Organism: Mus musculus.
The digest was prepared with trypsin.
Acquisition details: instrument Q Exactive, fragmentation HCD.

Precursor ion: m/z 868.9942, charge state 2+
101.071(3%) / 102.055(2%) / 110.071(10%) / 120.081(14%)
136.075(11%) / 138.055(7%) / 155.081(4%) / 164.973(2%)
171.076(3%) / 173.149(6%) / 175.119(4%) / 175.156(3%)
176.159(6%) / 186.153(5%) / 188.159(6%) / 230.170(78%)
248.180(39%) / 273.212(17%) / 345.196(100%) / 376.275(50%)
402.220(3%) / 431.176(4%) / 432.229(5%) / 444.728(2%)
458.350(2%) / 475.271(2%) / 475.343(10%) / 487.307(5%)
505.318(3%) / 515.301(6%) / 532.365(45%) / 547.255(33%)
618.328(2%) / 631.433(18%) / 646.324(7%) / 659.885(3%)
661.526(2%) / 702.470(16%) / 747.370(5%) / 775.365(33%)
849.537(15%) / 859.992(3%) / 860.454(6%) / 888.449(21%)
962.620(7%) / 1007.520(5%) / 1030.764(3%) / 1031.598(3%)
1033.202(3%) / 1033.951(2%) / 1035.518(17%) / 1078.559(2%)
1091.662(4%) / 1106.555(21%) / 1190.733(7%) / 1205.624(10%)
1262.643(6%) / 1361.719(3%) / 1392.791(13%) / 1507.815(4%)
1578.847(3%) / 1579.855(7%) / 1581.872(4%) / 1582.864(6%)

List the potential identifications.
[+229.1629]-N[+0.9840]SDVEIFAVGVK[+229.1629]
Certainty: 0.99
Other candidates: none

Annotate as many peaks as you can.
{"345.20": "b1", "230.17": "intact tag", "376.28": "y1", "532.37": "y3", "775.37": "b5", "547.26": "b3", "888.45": "b6", "1106.56": "b8", "631.43": "y4", "1035.52": "b7", "702.47": "y5", "849.54": "y6", "120.08": "imm(F)", "1392.79": "y11", "1205.62": "b9", "475.34": "y2", "962.62": "y7", "646.32": "b4", "1190.73": "y9", "860.45": "a6", "1262.64": "b10", "432.23": "b2", "747.37": "a5", "1007.52": "a7", "431.18": "int SDVE", "1091.66": "y8", "1361.72": "b11", "859.99": "precursor-H2O^2+", "618.33": "a4", "1078.56": "a8", "102.06": "imm(E)"}

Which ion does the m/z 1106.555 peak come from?
What appears at m/z 1106.555 is b8, namely the first 8 residues (NSDVEIFA), charge 1+.

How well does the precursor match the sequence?
Theoretical m/z 868.9954; mass error -1.4 ppm.

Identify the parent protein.
Collagen alpha-1(XII) chain (Col12a1, Q60847), residues 566 to 577.

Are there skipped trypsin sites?
No missed cleavages.